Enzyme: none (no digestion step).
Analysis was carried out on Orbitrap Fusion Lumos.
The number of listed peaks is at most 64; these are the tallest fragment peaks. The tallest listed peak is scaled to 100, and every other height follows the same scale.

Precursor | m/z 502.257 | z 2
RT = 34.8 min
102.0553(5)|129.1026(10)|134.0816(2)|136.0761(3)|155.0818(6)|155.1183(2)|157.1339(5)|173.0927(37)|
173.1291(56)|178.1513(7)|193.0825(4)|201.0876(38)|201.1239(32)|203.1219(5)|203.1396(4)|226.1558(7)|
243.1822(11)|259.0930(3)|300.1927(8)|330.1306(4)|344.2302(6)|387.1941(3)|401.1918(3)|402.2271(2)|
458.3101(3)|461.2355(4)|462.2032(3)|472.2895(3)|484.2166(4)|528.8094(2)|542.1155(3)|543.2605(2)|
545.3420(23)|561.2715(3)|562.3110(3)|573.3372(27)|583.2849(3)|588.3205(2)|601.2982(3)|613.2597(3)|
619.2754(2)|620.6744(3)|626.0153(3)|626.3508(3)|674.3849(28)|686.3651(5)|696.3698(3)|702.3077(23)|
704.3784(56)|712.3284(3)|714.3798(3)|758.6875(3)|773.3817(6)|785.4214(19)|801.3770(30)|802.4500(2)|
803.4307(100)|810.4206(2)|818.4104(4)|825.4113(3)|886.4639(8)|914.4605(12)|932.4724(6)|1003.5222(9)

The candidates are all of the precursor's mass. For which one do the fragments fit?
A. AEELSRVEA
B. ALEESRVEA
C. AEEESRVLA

C (AEEESRVLA). Ion matches (b and y): 7 for A, 3 for B and 12 for C.

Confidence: high, 99%
Marked peaks: 102.0553 [immonium E], 173.0927 [a2], 201.0876 [b2], 203.1396 [y2], 259.0930 [internal EE], 330.1306 [b3], 401.1918 [b7++], 458.3101 [y4], 545.3420 [y5], 674.3849 [y6], 702.3077 [b6], 773.3817 [a7], 785.4214 [y7-H2O], 801.3770 [b7], 803.4307 [y7], 886.4639 [a8], 914.4605 [b8], 932.4724 [y8]